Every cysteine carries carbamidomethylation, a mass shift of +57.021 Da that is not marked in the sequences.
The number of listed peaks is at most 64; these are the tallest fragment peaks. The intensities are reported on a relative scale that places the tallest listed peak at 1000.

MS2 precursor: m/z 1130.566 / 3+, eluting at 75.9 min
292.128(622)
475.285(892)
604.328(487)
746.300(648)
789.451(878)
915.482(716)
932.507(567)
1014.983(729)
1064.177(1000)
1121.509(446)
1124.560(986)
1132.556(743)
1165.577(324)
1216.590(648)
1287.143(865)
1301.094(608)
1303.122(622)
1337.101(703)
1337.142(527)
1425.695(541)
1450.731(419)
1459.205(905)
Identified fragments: 475.285 (y4); 604.328 (y5); 932.507 (y8); 1301.094 (y22++); 789.451 (b7); 1165.577 (b20++); 915.482 (y8-NH3); 1124.560 (prec-H2O+++)
Peptide candidates:
1) TVYQLIAGNDVNKDQSYFLCQLSQEQLSK (60%)
Measured neutral mass: 3388.676 Da

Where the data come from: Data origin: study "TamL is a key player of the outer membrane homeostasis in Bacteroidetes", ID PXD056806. The origin of the sample is Flavobacterium johnsoniae. Experimental condition: medium: CYE medium. For digestion, trypsin was used. Instrument for these spectra: timsTOF Pro.